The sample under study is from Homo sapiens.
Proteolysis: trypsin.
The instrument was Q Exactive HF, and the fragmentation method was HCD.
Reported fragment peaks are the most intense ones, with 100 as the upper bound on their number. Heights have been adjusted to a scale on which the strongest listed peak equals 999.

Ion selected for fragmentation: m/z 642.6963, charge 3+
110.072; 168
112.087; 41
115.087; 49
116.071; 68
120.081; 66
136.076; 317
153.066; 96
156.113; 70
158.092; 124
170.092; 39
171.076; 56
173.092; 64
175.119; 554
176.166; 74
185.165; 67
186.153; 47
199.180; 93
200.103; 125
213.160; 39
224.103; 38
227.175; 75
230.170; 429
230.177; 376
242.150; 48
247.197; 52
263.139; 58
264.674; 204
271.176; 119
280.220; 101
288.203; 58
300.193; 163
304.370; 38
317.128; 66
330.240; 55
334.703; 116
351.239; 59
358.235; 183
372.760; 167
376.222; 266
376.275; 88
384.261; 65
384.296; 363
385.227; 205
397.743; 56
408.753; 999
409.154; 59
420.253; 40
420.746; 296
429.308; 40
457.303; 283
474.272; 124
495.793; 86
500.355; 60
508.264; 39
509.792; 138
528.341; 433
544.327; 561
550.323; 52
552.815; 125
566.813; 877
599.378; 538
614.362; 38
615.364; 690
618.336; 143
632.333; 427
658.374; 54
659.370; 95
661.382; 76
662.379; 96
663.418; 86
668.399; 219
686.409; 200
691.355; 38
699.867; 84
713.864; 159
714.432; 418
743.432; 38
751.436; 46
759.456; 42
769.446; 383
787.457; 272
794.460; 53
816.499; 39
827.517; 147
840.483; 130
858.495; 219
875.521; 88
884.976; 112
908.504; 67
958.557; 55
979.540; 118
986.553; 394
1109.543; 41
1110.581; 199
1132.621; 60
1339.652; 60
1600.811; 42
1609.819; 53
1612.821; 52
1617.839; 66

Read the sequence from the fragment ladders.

Precursor: m/z 642.6963; charge: 3+; neutral mass: 1925.067 Da.

y ions in order from the C-terminus, measured from water plus a proton (19.018):
y1 175.119: +156.101 = R
y2 288.203: +113.084 = L/I
y4 500.355: +212.152 = possibly L/I + V (order not shown)
y5 663.418: +163.063 = Y
y6 794.460: +131.042 = M
y7 908.504: +114.044 = N
y8 979.540: +71.036 = A
y9 1110.581: +131.041 = M
y11 1339.652: +229.071 = possibly D + N (order not shown)
From the last y ion to the whole peptide (MH+): 586.42 = K(+229.16) with the terminal +229.16

b ladder, read from the N-terminal end, beginning with a proton (1.007):
b ion 816.499: +815.492 = a gap, left open
b ion 1132.621: +316.122 = possibly C(+57.02) + R (order not shown)

What the steps support is (+229.16)-K(+229.16)[229.071]MANMY[212.152]LR; they leave the rest open. Mass does not tell L from I, so L stands for either.

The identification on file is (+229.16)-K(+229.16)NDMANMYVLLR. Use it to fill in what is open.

229.071 Da is ND, whose residues add up to 229.070.
212.152 Da is VL, whose residues add up to 212.152.
The peptide's calculated mass is 1925.063 Da.

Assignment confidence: almost certain, 99%
Marked peaks: {"b3 2+": 408.75, "b6 2+": 566.81, "y1": 175.12, "cleaved tag": 230.17, "b7 2+": 632.33, "imm. Y": 136.08, "int(YVL)": 376.22, "y9": 1110.58, "b8 2+": 713.86, "b5 2+": 509.79, "y1-NH3": 158.09, "b4 2+": 474.27, "y2-NH3": 271.18, "y8": 979.54, "y5": 663.42, "y7": 908.50, "int(MAN)": 317.13, "y3-NH3": 384.26, "b6": 1132.62, "y11": 1339.65, "y4": 500.36, "int(NMY)": 409.15, "b2 2+": 351.24, "y2": 288.20, "y6": 794.46, "imm. R-NH3": 112.09, "b3": 816.50}